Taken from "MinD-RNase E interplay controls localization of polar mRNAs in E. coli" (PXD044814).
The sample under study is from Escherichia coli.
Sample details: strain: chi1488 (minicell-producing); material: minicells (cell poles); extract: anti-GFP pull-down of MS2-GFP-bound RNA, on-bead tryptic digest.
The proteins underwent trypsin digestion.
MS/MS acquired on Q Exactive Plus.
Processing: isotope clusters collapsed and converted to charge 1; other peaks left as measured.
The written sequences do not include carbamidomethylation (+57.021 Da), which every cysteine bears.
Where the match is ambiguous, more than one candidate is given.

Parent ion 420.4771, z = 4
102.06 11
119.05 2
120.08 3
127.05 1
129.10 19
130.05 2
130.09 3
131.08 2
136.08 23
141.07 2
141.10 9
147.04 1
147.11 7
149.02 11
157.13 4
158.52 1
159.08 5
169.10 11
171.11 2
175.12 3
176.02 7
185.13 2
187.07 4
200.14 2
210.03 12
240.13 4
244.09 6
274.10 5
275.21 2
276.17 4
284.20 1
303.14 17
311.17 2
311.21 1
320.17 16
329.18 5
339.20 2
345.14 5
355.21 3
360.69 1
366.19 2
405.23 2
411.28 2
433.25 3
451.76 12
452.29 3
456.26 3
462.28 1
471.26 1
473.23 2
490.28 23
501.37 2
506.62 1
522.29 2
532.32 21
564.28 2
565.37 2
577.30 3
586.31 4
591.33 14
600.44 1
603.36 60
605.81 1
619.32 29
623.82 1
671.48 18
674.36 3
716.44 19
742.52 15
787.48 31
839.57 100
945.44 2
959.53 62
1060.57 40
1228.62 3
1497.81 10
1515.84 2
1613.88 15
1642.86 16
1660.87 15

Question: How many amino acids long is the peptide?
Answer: Length: 15 residues.

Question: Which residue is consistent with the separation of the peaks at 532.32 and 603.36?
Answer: The spacing comes out at 71.04. That corresponds to alanine (A), residue mass 71.04.

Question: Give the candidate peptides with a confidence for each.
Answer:
* YRLGETGDAIAKQTR: 0.99

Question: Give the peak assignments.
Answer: 102.06 (immonium E), 131.08 (internal TG-CO), 136.08 (immonium Y), 141.07 (internal TG-H2O), 157.13 (internal AI-CO), 159.08 (internal TG), 171.11 (internal LG), 175.12 (y1), 185.13 (internal AI), 187.07 (internal GE), 200.14 (internal AK), 244.09 (internal GDA), 274.10 (internal TGD), 276.17 (y2), 303.14 (b2-NH3), 320.17 (b2), 345.14 (internal GETG), 360.69 (b6 2+), 433.25 (b3), 451.76 (y8 2+), 456.26 (internal RLGE), 462.28 (a4), 471.26 (y9-H2O 2+), 473.23 (b9-H2O 2+), 490.28 (b4), 532.32 (y4), 591.33 (a5), 603.36 (y5), 619.32 (b5), 623.82 (y12 2+), 716.44 (y6), 787.48 (y7), 945.44 (b9-H2O), 959.53 (y9), 1060.57 (y10), 1228.62 (y12-H2O), 1497.81 (y14-H2O)